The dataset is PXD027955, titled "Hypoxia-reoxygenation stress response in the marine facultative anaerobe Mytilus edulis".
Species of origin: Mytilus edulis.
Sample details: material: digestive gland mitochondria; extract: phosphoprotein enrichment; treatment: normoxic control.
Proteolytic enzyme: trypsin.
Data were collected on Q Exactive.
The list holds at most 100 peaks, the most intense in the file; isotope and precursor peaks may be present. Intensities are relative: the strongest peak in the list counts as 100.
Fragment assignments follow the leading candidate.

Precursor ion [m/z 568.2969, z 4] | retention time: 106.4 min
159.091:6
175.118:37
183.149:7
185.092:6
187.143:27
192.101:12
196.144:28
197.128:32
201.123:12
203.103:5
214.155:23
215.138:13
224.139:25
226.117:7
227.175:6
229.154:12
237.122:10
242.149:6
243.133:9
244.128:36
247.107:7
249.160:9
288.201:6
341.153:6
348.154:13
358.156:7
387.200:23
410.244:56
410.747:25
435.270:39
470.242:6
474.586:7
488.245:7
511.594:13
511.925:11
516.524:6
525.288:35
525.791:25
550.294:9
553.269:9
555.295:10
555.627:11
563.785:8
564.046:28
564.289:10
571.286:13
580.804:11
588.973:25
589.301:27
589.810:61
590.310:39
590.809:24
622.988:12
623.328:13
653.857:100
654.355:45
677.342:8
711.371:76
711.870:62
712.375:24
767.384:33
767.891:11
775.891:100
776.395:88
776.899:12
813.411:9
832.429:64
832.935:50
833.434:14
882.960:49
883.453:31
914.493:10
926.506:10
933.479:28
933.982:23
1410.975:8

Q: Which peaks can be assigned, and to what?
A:
175.12,y1
185.09,internal TT-H2O
187.14,internal TL-CO
197.13,internal TL-H2O
203.10,internal TT
214.16,a2
215.14,internal TL
224.14,b2-H2O
242.15,b2
243.13,internal LE
244.13,internal DK
288.20,y2
387.20,b3-H2O
410.24,y6(2+)
410.75,y6(2+)+i
435.27,y3
474.59,y11(3+)
488.25,b4-H2O
525.29,y8(2+)
525.79,y8(2+)+i
550.29,y4
555.30,y13(3+)
555.63,y13(3+)+i
580.80,y9-H2O(2+)
588.97,y14(3+)
589.81,y9(2+)
590.31,y9(2+)+i
590.81,y9(2+)+2i
653.86,y10(2+)
654.36,y10(2+)+i
711.37,y11(2+)
711.87,y11(2+)+i
712.38,y11(2+)+2i
767.38,y12-NH3(2+)
767.89,y12-NH3(2+)+i
775.89,y12(2+)
776.40,y12(2+)+i
776.90,y12(2+)+2i
832.43,y13(2+)
832.94,y13(2+)+i
833.43,y13(2+)+2i
882.96,y14(2+)
933.48,y15(2+)
933.98,y15(2+)+i

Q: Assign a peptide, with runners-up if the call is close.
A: {"QLYTTLEDKETELRDFIR": 0.99}

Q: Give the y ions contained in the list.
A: y1, y2, y3, y4, y6, y8, y9, y10, y11, y12, y13, y14 and y15.